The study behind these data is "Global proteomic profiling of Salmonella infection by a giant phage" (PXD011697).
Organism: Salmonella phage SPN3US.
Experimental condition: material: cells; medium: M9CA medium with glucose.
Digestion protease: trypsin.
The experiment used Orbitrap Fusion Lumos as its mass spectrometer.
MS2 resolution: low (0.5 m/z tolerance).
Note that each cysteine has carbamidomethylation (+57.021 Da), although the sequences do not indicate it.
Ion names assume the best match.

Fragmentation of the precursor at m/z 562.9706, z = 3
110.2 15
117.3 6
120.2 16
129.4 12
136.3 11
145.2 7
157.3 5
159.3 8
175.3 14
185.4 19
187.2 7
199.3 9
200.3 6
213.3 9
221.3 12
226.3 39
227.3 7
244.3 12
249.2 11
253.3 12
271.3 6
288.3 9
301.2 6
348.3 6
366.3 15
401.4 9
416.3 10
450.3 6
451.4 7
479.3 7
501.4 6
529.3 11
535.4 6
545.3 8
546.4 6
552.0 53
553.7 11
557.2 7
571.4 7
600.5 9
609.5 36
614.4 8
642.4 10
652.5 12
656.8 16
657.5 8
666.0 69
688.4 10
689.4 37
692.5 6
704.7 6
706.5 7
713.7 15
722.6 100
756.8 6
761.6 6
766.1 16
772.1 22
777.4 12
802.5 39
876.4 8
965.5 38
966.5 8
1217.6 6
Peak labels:
y1 175.3
y2 288.3
y3 401.4
y5 689.4
y6 802.5
y7 965.5
y8++ 552.0
y9 1217.6
y9++ 609.5
y10++ 666.0
y12++ 772.1
b2 145.2
b3 244.3
y1-H2O 157.3
y2-NH3 271.3
y9-H2O++ 600.5
b3-H2O 226.3
y11++ or b7 722.6
Imm-H 110.2
Imm-Y 136.3
y7 isotope 966.5
Peptide candidates:
1) GSVILDHYIQCLLR	98%
Modifications: only the fixed ones | Chemical formula: C75H123N21O21S | Calculated monoisotopic mass: 1685.8923 Da | Share of listed intensity explained: 58%